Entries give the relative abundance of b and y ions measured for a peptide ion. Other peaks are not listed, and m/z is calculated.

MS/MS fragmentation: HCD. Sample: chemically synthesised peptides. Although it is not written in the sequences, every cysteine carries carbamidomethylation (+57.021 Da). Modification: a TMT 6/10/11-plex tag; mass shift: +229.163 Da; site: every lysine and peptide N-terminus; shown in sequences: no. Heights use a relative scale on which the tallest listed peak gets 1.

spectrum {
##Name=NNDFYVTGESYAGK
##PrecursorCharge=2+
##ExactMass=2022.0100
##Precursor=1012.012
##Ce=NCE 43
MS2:
344.213,0.18 b1;
376.276,0.15 y1;
433.297,0.22 y2;
458.256,0.12 b2;
504.334,0.15 y3;
573.283,1.00 b3;
667.398,0.06 y4;
720.351,0.33 b4;
754.430,0.08 y5;
883.415,0.23 b5;
940.494,0.05 y7;
982.483,0.06 b6;
1041.541,0.07 y8;
1083.531,0.03 b7;
1140.610,0.03 y9
}

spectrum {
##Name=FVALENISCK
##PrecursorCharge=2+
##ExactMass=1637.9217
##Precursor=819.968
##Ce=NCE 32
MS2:
376.276,0.35 y1;
377.239,1.00 b1;
476.307,0.87 b2;
536.306,0.36 y2;
547.344,0.84 b3;
623.338,0.83 y3;
660.428,0.51 b4;
736.422,0.26 y4;
789.471,0.58 b5;
850.465,0.56 y5;
903.514,0.44 b6;
979.508,0.51 y6;
1016.598,0.33 b7;
1092.592,0.40 y7;
1103.630,0.11 b8;
1163.629,0.63 y8;
1262.698,0.39 y9
}

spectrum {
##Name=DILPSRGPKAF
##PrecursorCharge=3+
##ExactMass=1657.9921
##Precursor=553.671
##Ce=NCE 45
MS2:
166.086,0.09 y1;
237.123,0.03 y2;
345.197,1.00 b1;
452.782,0.02 y6^2+;
456.279,0.10 b6^2+;
458.281,0.87 b2;
484.790,0.02 b7^2+;
496.298,0.01 y7^2+;
533.316,0.01 b8^2+;
544.824,0.13 y8^2+;
571.365,0.72 b3;
594.381,0.06 y3;
601.366,0.10 y9^2+;
657.908,0.15 y10^2+;
668.418,0.02 b4;
691.434,0.12 y4;
748.456,0.21 y5;
755.450,0.05 b5;
1065.625,0.02 b8;
1088.641,0.06 y8;
1201.725,0.02 y9
}

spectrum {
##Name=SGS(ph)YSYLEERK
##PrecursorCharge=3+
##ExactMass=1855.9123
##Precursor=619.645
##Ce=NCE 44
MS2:
266.692,0.33 y2^2+;
317.202,0.33 b1;
331.213,0.57 y3^2+;
374.224,0.26 b2;
376.276,1.00 y1;
452.277,0.06 y5^2+;
532.377,0.07 y2;
533.808,0.05 y6^2+;
577.324,0.08 y7^2+;
661.419,0.06 y3;
790.462,0.09 y4;
1066.609,0.04 y6;
1153.641,0.05 y7
}

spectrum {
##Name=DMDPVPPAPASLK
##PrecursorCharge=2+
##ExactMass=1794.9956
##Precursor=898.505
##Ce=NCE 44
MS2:
345.197,0.84 b1;
376.276,0.30 y1;
476.238,0.22 b2;
489.360,0.10 y2;
576.392,0.19 y3;
591.265,1.00 b3;
647.429,0.09 y4;
688.317,0.18 b4;
744.482,0.30 y5;
787.386,0.06 b5;
815.519,0.07 y6;
912.572,0.08 y7;
1009.624,0.07 y8
}

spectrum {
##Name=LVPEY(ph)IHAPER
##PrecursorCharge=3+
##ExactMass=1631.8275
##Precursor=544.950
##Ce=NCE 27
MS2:
175.119,0.27 y1;
305.159,0.71 y5^2+;
343.254,0.08 b1;
361.701,0.18 y6^2+;
401.214,0.60 y3;
442.323,0.54 b2;
472.251,0.76 y4;
483.216,0.27 y7^2+;
581.299,1.00 b7^2+;
596.263,0.42 y9^2+;
609.310,0.51 y5;
616.818,0.56 b8^2+;
645.798,0.09 y10^2+;
668.418,0.31 b4;
722.394,0.06 y6;
729.865,0.29 b10^2+;
911.448,0.23 b5;
965.424,0.04 y7;
1024.532,0.25 b6;
1191.519,0.03 y9
}

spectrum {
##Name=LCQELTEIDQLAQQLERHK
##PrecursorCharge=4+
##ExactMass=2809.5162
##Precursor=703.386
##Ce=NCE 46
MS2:
257.171,0.03 y2^2+;
335.222,0.06 y3^2+;
343.254,0.50 b1;
376.276,0.33 y1;
399.743,0.02 y4^2+;
456.285,0.02 y5^2+;
503.285,0.71 b2;
513.335,0.28 y2;
520.314,0.38 y6^2+;
584.343,0.04 y7^2+;
619.862,0.17 y8^2+;
631.344,0.62 b3;
669.436,0.05 y3;
676.404,0.07 y9^2+;
727.401,0.01 y16^3+;
740.433,0.07 y10^2+;
760.386,1.00 b4;
797.947,0.05 y11^2+;
854.489,0.01 y12^2+;
873.470,0.22 b5;
911.562,0.04 y5;
974.518,0.10 b6;
1039.621,0.03 y6;
1103.560,0.09 b7;
1167.680,0.04 y7;
1238.717,0.06 y8;
1331.671,0.02 b9;
1351.801,0.02 y9
}